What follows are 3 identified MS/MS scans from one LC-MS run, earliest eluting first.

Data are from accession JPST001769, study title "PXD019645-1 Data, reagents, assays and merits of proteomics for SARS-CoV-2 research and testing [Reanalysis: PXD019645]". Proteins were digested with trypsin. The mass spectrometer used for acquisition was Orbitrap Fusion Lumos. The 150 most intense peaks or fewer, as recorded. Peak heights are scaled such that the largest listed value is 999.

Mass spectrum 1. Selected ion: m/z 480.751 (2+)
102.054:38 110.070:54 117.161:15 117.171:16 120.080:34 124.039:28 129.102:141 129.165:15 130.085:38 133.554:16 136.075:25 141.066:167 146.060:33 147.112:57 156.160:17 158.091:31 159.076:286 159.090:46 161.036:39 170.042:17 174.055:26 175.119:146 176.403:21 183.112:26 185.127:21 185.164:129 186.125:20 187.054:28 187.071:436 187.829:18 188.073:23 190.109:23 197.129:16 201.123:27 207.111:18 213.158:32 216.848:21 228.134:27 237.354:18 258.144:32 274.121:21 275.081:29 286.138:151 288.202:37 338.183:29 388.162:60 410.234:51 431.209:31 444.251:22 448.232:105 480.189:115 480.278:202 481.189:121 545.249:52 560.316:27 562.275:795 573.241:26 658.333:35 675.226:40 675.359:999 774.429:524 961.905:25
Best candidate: GEVLNC(cam)LR
Assignment confidence: 99%
Other contenders: -
Ion assignments: immonium E 102.054, y1-NH3+ 158.091, a2+ 159.076, y1+ 175.119, VL-CO internal 185.164, b2+ 187.071, b2+ iso1 188.073, VL internal 213.158, LN internal 228.134, a3+ 258.144, C(cam)L internal 274.121, NC(cam) internal 275.081, b3+ 286.138, y2+ 288.202, y5++ 338.183, LNC(cam) internal 388.162, y3-NH3+ 431.209, y3+ 448.232, y4-NH3+ 545.249, y4+ 562.275, y5-NH3+ 658.333, y5+ 675.359, y6+ 774.429

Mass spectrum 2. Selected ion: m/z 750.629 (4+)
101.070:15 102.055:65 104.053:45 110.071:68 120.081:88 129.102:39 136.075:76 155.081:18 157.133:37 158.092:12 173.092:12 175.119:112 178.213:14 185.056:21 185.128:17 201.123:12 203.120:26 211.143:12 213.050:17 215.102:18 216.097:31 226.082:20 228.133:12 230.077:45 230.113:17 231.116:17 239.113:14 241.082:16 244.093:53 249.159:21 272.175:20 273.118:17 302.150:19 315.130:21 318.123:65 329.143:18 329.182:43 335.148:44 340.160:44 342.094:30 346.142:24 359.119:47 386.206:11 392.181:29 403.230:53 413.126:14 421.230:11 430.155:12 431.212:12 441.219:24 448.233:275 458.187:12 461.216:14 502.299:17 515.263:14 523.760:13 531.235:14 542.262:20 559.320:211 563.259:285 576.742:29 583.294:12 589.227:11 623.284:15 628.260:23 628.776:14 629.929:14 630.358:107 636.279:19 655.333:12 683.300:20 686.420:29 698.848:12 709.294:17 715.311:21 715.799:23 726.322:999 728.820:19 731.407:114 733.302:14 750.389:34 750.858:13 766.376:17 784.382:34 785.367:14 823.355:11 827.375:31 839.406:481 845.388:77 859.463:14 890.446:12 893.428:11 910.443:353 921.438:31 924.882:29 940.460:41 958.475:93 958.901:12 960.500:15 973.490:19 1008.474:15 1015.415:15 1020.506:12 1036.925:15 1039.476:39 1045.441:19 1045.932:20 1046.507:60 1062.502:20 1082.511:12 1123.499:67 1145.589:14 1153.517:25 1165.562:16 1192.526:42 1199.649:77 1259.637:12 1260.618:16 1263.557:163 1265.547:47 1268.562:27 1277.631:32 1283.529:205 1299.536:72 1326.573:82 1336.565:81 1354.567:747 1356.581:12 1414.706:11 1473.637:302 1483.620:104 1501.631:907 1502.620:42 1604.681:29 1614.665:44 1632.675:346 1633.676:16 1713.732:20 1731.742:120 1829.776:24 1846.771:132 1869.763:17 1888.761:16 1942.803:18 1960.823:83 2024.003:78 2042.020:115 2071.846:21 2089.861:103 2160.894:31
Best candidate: LKEEEESLPGFVNLHSTETQTAGVIDR
Assignment confidence: 90%
Other contenders: -
Ion assignments: immonium Q 101.070, immonium E 102.055, immonium H 110.071, immonium F 120.081, y1-NH3+ 158.092, y1+ 175.119, y2-NH3+ 273.118, y3-NH3+ 386.206, y3+ 403.230, y8-H2O++ 421.230, y4+ 502.299, y5+ 559.320, y6+ 630.358, y13-H2O++ 698.848, y7+ 731.407, b7-H2O+ 827.375, b7+ 845.388, y8+ 859.463, b8-H2O+ 940.460, b8+ 958.475, b18++ 1020.506, b19-NH3++ 1062.502, y12-NH3+ 1260.618, y12+ 1277.631, y13+ 1414.706, y19-H2O+ 2024.003, y19+ 2042.020

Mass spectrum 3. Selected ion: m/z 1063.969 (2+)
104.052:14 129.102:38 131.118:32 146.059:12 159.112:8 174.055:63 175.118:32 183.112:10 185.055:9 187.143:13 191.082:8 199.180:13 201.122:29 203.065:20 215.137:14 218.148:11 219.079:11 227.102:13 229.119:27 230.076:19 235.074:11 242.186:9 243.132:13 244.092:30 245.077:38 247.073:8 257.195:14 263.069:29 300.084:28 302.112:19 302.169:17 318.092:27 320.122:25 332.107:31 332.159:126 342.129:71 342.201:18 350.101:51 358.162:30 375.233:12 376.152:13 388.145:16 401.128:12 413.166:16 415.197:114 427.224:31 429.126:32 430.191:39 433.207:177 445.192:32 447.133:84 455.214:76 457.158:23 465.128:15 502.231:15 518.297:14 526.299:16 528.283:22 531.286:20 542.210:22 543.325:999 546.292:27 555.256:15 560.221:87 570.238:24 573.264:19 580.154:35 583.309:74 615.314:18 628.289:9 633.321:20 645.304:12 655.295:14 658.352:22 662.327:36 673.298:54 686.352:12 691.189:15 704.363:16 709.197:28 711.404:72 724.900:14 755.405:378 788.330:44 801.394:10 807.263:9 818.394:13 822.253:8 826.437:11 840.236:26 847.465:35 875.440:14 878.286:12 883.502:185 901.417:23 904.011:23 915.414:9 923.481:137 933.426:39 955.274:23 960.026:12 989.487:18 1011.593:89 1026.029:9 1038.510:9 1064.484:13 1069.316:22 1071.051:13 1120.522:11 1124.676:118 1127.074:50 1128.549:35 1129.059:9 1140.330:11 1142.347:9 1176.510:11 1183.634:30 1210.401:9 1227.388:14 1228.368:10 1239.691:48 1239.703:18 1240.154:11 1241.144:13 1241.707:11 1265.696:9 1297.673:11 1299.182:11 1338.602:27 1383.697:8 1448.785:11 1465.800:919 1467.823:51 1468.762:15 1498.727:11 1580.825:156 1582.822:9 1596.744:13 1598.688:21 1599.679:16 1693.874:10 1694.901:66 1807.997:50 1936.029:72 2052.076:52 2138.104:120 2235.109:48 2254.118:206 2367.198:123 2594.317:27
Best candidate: SVNEVM(ox)EWM(ox)NNVMNAQAK
Assignment confidence: 90%
Other contenders: -
Ion assignments: immonium M 104.052, y1-H2O+ 129.102, a2+ 159.112, y2-NH3+ 201.122, y2+ 218.148, b4-NH3+ 413.166, b4+ 430.191, y5+ 531.286, y6-NH3+ 645.304, y6+ 662.327, y8+ 875.440, y9+ 989.487, y13+ 1598.688, y13+ iso1 1599.679